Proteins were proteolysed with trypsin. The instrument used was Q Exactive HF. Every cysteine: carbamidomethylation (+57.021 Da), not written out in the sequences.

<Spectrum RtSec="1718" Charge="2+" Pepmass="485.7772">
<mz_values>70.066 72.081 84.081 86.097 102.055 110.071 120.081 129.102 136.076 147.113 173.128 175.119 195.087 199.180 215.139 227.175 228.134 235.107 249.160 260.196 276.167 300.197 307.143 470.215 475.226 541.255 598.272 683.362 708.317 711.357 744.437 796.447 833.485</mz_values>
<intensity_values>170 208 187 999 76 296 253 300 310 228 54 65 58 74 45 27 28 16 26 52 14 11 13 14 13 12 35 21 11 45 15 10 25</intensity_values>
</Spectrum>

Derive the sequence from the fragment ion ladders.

Taking the precursor at m/z 485.7772 with its charge of 2+, we get a neutral mass of 969.540 Da.

y ions, from the C-terminus, starting at water plus a proton (19.018):
y1 147.113: +128.095 = K
y2 260.196: +113.083 = L/I
y? 833.485: +573.289 = a gap that this step does not resolve
Whole peptide (MH+) minus the last y ion: 137.06 = H

b series, reading in from the N-terminus, initial value a proton (1.007):
b2 195.087: +194.080 = a gap that could be G + H
b? 470.215: +275.128 = a gap that could be F + Q, or K + M(+15.99)
b? 541.255: +71.040 = A
b? 598.272: +57.017 = G
b? 711.357: +113.085 = L/I
From the end of the b ladder to the whole peptide (MH+, less water): 241.18 = a gap that could be K + L/I

b 195.087 plus y 833.485 differs from the neutral mass plus two protons by 57.02 = G

Together the steps give HG[275.128 Da]AGLLK, with each open stretch written as its mass. L = Leu or Ile.

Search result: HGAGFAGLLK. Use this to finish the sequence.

The gap of 275.128 is AGF, calculated 275.127.
Total: 969.540 Da calculated, 969.540 Da from the precursor.

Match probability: 0.99
Fragment annotation:
mz,ion
147.113,y_1
260.196,y_2
833.485,y_9
195.087,b_2
470.215,b_5
541.255,b_6
598.272,b_7
711.357,b_8
129.102,y_1-H2O
683.362,a_8
199.180,internal LL-CO
227.175,internal LL
84.081,imm. K-NH3
86.097,imm. L/I
110.071,imm. H
120.081,imm. F